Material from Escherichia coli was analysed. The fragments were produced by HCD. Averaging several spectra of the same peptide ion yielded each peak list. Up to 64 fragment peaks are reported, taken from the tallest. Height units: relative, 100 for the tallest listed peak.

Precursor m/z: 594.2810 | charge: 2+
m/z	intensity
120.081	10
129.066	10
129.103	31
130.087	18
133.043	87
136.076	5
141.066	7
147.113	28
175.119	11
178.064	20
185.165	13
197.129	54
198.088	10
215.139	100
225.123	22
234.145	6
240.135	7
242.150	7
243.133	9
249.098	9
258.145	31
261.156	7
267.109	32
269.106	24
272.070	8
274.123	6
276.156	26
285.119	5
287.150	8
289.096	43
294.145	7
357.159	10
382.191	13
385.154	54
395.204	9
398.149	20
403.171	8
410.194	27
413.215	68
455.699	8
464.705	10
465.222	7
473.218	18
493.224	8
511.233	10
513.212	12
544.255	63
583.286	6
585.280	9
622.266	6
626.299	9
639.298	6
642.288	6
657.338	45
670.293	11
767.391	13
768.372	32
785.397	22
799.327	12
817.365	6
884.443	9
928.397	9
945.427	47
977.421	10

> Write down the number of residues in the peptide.
The peptide has 9 residues.

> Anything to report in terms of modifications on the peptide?
Yes - carbamidomethylation on C3.

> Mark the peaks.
[(147.11, "y1"), (276.16, "y2"), (413.22, "y3"), (544.26, "y4"), (657.34, "y5"), (785.40, "y6"), (945.43, "y7"), (473.22, "y7++"), (243.13, "b2"), (129.10, "y1-H2O"), (130.09, "y1-NH3"), (258.15, "y2-H2O"), (395.20, "y3-H2O"), (767.39, "y6-H2O"), (768.37, "y6-NH3"), (928.40, "y7-NH3"), (464.71, "y7-NH3++"), (225.12, "b2-H2O"), (385.15, "b3-H2O"), (513.21, "b4-H2O"), (626.30, "b5-H2O"), (215.14, "a2"), (585.28, "parent-H2O++"), (242.15, "QI internal"), (249.10, "HE-H2O internal"), (267.11, "HE internal"), (269.11, "MH internal"), (274.12, "LC(+57.02) internal"), (289.10, "C(+57.02)Q internal"), (382.19, "IMH internal"), (398.15, "MHE internal"), (511.23, "IMHE internal"), (133.04, "imm C(cam)")]

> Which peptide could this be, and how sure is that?
ELC(+57.02)QIMHEK
Confidence in the match: very high

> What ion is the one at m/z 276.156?
That peak, m/z 276.156, is y2: the last 2 residues (EK), charge 1+.

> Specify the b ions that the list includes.
b2.